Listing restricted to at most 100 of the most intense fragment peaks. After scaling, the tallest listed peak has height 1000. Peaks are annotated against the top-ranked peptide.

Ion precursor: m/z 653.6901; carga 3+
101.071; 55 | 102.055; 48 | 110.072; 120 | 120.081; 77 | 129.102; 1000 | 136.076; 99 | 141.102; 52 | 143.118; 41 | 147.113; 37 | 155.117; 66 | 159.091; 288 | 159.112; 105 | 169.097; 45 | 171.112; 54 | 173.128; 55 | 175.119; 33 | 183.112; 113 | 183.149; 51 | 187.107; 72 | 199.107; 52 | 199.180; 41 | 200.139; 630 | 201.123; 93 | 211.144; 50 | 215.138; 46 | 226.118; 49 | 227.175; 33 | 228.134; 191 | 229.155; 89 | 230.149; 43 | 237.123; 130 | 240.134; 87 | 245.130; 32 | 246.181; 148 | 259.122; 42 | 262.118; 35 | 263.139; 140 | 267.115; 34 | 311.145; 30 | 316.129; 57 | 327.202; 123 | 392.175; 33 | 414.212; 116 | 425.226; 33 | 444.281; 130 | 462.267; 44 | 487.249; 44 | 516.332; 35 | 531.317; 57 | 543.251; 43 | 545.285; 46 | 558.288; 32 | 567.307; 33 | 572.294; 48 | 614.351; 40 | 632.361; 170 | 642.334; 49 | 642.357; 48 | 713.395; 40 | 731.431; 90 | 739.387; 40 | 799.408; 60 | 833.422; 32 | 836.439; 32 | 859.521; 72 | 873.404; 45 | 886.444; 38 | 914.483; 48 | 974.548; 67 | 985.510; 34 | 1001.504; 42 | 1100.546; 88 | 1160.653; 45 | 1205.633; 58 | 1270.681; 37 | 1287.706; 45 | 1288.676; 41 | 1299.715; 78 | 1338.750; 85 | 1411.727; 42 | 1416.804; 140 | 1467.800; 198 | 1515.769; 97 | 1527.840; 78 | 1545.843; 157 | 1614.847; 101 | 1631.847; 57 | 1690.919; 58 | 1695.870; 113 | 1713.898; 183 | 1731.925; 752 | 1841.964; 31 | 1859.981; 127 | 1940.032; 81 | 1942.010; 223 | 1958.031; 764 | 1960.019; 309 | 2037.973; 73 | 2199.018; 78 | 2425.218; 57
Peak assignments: 1731.925 y15 | 200.139 a2 | 159.091 imm(W) | 228.134 b2 | 1713.898 b15 | 632.361 y6 | 1545.843 y14 | 246.181 y2 | 1416.804 y13 | 444.281 y4 | 327.202 PTK internal | 414.212 b3 | 1695.870 b15-H2O | 1515.769 b13 | 731.431 y7 | 229.155 y2-NH3 | 1100.546 b9 | 1527.840 y14-H2O | 859.521 y8 | 974.548 y9 | 799.408 b6 | 531.317 y5 | 101.071 imm(Q) | 914.483 y16-NH3^2 | 102.055 imm(E) | 1160.653 y11 | 543.251 b4 | 1411.727 b12-NH3 | 614.351 y6-H2O | 886.444 b7 | 1270.681 y12-H2O | 985.510 b8 | 1841.964 b16
Best candidate: NLWEKQSVDKVTSPTKV
Reliability: 0.99
Theoretical neutral mass: 1958.0473 Da
Error: +0.6 ppm
Backbone bonds with an ion: 13 of 16
Protein match: Caldesmon 1 (Cald1, E9QA15)
Protein positions: 752-768
Organism: Mus musculus
Measured neutral mass: 1958.048 Da
Residues whose order the peaks leave open: N1-L2, K5-Q6, P14-T15

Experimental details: Material from Mus musculus was analysed. Digestion: none; peptides measured without protease treatment. Instrument used: Q Exactive.